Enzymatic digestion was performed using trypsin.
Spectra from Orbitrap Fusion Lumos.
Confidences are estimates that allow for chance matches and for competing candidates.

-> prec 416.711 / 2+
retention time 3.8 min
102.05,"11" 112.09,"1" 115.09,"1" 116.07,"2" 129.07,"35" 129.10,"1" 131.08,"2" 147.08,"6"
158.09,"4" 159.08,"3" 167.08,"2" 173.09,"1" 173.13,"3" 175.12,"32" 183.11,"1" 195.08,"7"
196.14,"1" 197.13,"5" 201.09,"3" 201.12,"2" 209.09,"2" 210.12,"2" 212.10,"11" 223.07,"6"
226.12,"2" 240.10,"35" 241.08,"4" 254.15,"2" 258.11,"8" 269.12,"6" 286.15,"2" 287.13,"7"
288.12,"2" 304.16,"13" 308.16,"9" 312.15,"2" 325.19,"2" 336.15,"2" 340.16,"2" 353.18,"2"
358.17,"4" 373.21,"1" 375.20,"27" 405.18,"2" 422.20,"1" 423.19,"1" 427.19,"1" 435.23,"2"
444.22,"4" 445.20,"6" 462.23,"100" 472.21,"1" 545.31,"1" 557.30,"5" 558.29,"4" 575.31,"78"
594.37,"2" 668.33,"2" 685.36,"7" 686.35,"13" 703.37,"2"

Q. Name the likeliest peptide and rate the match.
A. {"EQLSAER": "99%"}

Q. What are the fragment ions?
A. 102.05 [a1], 112.09 [imm(R-17)], 131.08 [int. SA-28], 158.09 [y1-17], 159.08 [int. SA], 173.09 [int. AE-28], 173.13 [int. LS-28], 175.12 [y1], 183.11 [int. LS-18], 201.09 [int. AE], 201.12 [int. LS], 240.10 [b2-18], 241.08 [b2-17], 258.11 [b2], 286.15 [y2-18], 287.13 [y2-17], 288.12 [int. SAE], 304.16 [y2], 353.18 [b3-18], 358.17 [y3-17], 375.20 [y3], 444.22 [y4-18], 445.20 [y4-17], 462.23 [y4], 557.30 [y5-18], 558.29 [y5-17], 575.31 [y5], 685.36 [y6-18], 686.35 [y6-17], 703.37 [y6]

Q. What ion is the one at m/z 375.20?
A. You are looking at y3 at m/z 375.20, which corresponds to the last 3 residues (AER), charge 1+.